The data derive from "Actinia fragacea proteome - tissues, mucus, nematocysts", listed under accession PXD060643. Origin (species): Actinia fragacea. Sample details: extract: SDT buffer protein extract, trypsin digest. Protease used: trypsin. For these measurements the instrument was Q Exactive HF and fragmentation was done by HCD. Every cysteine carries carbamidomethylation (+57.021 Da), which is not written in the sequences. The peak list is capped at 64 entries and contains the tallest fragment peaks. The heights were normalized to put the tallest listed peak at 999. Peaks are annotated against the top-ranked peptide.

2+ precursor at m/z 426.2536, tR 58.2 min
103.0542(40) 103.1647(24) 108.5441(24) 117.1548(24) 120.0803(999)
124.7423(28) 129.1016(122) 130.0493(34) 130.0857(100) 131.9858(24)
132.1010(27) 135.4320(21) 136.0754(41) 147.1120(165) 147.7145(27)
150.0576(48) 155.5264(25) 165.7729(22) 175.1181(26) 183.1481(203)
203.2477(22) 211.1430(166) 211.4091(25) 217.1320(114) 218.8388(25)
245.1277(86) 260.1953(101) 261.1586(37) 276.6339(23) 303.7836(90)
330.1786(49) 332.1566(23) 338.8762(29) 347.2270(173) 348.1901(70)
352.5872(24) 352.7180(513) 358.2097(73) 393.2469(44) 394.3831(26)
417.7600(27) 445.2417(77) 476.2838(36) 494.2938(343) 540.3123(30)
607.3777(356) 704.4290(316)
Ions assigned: 147.11 (y(1)+ +K); 260.20 (y(2)+ +L); 347.23 (y(3)+ +S); 494.29 (y(4)+ +F); 607.38 (y(5)+ +L); 704.43 (y(6)+ +P); 352.72 (y(6)++); 245.13 (b(2)+ +FP); 358.21 (b(3)+ +L); 129.10 (y(1)-H2O+); 130.09 (y(1)-NH3+); 476.28 (y(4)-H2O+); 217.13 (a(2)+); 183.15 (internal-PL-CO); 211.14 (internal-PL); 261.16 (internal-LF); 330.18 (internal-LFS-H2O); 348.19 (internal-LFS); 445.24 (internal-PLFS); 120.08 (imm(F))
Possible peptides: {"FPLFSLK": 0.99}
Mods: none
Monoisotopic mass: 850.4953 Da
Error: -3.1 ppm
Matched intensity: 83%
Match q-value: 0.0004
From protein: Probable aminopeptidase NPEPL1 (LOC116306163, A0A6P8IY42)
Location: 128-134
Measured neutral mass: 850.493 Da
Peptide ends: one end was not made by the enzyme
Residues whose order the peaks leave open: none